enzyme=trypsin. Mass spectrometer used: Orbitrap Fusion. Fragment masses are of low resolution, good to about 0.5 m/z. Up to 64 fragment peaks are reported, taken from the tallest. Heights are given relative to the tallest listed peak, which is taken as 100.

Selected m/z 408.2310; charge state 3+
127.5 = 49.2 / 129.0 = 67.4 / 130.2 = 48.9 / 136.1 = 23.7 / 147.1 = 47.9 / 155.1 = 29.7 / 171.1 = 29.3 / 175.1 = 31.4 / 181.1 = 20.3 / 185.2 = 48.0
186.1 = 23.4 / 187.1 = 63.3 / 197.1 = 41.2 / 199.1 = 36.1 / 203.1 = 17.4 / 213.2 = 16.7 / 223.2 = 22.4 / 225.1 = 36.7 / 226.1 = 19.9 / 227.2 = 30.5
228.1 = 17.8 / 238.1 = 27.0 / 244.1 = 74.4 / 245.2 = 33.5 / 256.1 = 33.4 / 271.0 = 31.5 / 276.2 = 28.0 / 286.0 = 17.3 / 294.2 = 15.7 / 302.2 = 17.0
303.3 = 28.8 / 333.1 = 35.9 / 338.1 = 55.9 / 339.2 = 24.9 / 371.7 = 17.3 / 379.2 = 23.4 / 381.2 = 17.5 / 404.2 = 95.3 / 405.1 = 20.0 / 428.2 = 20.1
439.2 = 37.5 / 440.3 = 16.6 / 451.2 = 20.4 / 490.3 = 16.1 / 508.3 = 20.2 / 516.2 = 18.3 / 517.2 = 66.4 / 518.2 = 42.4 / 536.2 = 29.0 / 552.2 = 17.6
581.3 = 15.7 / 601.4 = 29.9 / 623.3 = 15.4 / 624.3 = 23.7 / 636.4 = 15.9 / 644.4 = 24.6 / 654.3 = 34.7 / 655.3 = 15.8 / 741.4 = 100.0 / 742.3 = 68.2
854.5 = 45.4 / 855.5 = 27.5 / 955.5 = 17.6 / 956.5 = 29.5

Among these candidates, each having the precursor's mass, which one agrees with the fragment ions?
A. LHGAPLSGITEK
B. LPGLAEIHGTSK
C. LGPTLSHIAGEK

C

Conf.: confident
Peak annotations: 129.0 [y1-H2O]; 147.1 [y1]; 171.1 [b2]; 276.2 [y2]; 333.1 [y3]; 371.7 [y7(2+)]; 404.2 [y4]; 405.1 [y4 M+1]; 517.2 [y5]; 636.4 [y6-H2O]; 654.3 [y6]; 655.3 [y6 M+1]; 741.4 [y7]; 854.5 [y8]; 855.5 [y8 M+1]; 955.5 [y9]